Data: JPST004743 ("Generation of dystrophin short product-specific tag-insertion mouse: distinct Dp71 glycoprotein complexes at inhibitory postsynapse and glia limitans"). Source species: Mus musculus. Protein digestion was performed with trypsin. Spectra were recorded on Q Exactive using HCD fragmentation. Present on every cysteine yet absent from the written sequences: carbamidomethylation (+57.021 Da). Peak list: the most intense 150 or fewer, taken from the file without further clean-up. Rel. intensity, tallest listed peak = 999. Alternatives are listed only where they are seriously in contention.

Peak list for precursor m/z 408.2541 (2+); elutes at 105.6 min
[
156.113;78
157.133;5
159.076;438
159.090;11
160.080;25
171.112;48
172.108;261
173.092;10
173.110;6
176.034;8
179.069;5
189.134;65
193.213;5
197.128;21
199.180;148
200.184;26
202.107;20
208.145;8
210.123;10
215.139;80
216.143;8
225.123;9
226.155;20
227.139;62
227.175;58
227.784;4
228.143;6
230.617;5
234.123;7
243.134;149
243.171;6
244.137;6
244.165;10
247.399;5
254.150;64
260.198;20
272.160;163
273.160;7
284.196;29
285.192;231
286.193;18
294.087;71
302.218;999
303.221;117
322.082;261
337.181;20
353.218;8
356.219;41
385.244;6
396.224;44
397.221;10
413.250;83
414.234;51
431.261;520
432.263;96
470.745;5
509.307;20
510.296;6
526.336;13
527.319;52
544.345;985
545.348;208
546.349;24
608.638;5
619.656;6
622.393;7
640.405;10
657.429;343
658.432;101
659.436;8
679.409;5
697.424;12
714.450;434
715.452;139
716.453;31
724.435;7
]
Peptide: TGLLELR[+14.0157]
Confidence: 0.90
Alternative assignments: nothing close
Intensity explained: 88% | Bond coverage: 6 of 6 | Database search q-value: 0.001 | Protein match: Alpha-1-syntrophin (Snta1, Q61234) | Residues: 10-16
Ion assignments: y2 (302.218); y4 (544.345); y3 (431.261); b2 (159.076); y6 (714.450); y5 (657.429); y1-NH3 (172.108); y2-NH3 (285.192); y4 iso1 (545.348); b3 (272.160); int LE (243.134); int LL-CO (199.180); y6 iso1 (715.452); y2 iso1 (303.221); y5 iso1 (658.432); y3 iso1 (432.263); y3-H2O (413.250); int LE-CO (215.139); y1 (189.134); b3-H2O (254.150); int LL (227.175); y4-NH3 (527.319); y3-NH3 (414.234); int GL (171.112); int LLE (356.219); y6 iso2 (716.453); int GLL (284.196); int LL-CO iso1 (200.184); b2 iso1 (160.080); y4 iso2 (546.349); y2-NH3 iso1 (286.193); y4-H2O (526.336); y6-NH3 (697.424); y5-NH3 (640.405); a3 (244.165); int LE-H2O (225.123); y5 iso2 (659.436); int LE-CO iso1 (216.143); int LE iso1 (244.137); y1-NH3 iso1 (173.110); b4 (385.244)